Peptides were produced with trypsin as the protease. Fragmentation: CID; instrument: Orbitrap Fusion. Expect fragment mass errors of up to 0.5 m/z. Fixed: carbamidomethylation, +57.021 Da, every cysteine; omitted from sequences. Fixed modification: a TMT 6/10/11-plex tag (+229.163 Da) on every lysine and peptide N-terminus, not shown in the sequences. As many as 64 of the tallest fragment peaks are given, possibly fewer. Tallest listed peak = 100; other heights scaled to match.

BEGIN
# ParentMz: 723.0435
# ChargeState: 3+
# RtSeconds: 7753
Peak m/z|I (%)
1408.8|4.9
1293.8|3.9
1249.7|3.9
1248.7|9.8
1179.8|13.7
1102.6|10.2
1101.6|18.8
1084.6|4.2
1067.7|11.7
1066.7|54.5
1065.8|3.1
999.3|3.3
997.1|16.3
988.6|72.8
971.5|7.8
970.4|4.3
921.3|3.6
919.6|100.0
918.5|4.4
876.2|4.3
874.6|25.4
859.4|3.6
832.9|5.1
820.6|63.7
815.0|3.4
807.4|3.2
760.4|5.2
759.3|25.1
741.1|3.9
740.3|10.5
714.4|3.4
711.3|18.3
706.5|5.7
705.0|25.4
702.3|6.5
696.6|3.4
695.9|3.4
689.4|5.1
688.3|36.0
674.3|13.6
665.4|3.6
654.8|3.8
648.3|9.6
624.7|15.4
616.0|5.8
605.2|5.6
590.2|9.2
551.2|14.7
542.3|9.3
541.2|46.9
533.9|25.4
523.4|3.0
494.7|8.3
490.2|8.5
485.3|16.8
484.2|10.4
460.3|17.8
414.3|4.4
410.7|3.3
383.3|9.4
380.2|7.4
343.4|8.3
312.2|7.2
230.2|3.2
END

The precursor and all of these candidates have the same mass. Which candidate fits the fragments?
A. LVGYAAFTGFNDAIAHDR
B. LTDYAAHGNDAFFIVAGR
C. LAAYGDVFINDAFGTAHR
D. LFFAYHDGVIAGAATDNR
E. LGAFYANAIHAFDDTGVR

LAAYGDVFINDAFGTAHR, labeled C. Count of matched b and y ions: 2 for A, 3 for B, 27 for C, 7 for D and 3 for E.

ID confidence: 99%
Peak labels:
312.2  y2
343.4  b1
380.2  y7(2+)
383.3  y3
414.3  b2
460.3  b7(2+)
484.2  y4
485.3  b3
494.7  y9(2+)
523.4  y5-18
533.9  b8(2+)
541.2  y5
542.3  y5 isotope
551.2  y10(2+)
590.2  b9(2+)
616.0  y11-18(2+)
624.7  y11(2+)
648.3  b4
665.4  y12-18(2+)
674.3  y12(2+)
688.3  y6
689.4  y6 isotope
695.9  b11-18(2+)
705.0  b11(2+)
740.3  b12(2+)
759.3  y7
820.6  b6
832.9  y15-18(2+)
874.6  y8
919.6  b7
971.5  y9-17
988.6  y9
997.1  b17(2+)
1066.7  b8
1067.7  b8 isotope
1084.6  y10-17
1101.6  y10
1102.6  y10 isotope
1179.8  b9
1248.7  y11
1249.7  y11 isotope
1293.8  b10
1408.8  b11